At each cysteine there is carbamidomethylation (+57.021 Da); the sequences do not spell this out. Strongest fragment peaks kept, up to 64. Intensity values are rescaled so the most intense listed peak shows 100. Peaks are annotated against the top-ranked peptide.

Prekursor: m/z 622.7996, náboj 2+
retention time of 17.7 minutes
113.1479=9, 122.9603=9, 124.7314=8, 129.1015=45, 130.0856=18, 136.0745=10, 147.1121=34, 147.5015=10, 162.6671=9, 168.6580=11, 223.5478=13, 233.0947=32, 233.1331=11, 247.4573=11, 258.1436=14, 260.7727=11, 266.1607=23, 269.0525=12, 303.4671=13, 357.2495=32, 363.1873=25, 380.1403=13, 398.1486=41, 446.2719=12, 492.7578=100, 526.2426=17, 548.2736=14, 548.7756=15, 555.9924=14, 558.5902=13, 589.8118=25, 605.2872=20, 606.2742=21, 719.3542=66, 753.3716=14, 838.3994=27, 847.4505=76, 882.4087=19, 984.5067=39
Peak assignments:
129.1015  y1-H2O
130.0856  y1-NH3
147.1121  y1
233.0947  a2
258.1436  y2-H2O
266.1607  internal HK
363.1873  y3
380.1403  b3-H2O
398.1486  b3
492.7578  y8++
526.2426  b4
548.2736  y9-H2O++
548.7756  y9-H2O++ iso1
606.2742  y5
719.3542  y6
753.3716  b6
847.4505  y7
882.4087  b7
984.5067  y8
Candidates, best first: {"MEHKLNESEK": 0.99}
Modified residues: none
Molecular formula: C51H85N15O19S
Monoisotopic mass: 1243.5867 Da
Bond coverage: 7 of 9
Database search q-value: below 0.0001
Measured neutral mass: 1243.585 Da

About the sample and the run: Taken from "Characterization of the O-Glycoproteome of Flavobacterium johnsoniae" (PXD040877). Sample from Flavobacterium johnsoniae UW101. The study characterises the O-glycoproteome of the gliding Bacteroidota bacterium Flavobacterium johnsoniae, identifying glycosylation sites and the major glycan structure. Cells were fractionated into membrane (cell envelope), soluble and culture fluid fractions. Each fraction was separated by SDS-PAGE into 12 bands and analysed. Recorded for this sample: strain: UW101; extract: SDS-PAGE gel bands, trypsin digest. Protein digestion was performed with trypsin. Instrument used: Orbitrap Fusion Lumos.